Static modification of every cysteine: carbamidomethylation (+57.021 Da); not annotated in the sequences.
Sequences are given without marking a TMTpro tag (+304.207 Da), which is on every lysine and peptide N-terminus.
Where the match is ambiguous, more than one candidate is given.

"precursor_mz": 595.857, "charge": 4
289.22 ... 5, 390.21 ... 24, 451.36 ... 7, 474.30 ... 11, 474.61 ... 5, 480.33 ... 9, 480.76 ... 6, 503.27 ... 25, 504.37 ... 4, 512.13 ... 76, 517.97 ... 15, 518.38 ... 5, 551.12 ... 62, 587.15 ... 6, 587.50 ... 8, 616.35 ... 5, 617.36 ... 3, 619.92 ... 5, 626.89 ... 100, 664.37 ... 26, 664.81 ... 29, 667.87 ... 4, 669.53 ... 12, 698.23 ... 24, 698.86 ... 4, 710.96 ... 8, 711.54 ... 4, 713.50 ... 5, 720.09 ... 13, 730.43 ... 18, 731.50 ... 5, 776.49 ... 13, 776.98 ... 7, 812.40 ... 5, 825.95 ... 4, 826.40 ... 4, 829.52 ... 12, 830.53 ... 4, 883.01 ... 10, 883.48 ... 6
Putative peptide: TKGVDEVTIVNILTNR - 99%
Calculated monoisotopic mass: 2379.3983 Da | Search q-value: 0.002 | From protein: Annexin A2 (ANXA2, P07355) | Residues: 48-63 | Measured neutral mass: 2379.399 Da
Peak assignments:
y2 289.22
y3 390.21
y4 503.27
y4 M+1 504.37
y5 616.35
b6++ 619.92
b7++ 669.53
b8-H2O++ 710.96
b8++ 720.09
y6 730.43
y6 M+1 731.50
b9++ 776.49
b10++ 825.95
y7 829.52
y7 M+1 830.53
b11++ 883.01

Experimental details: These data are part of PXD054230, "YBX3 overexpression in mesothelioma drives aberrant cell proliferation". The sample under study is from Homo sapiens. Protease used: trypsin. Fragment spectra were generated by CID and measured on Orbitrap Fusion Lumos. The fragment scans are low resolution (about ±0.5 m/z).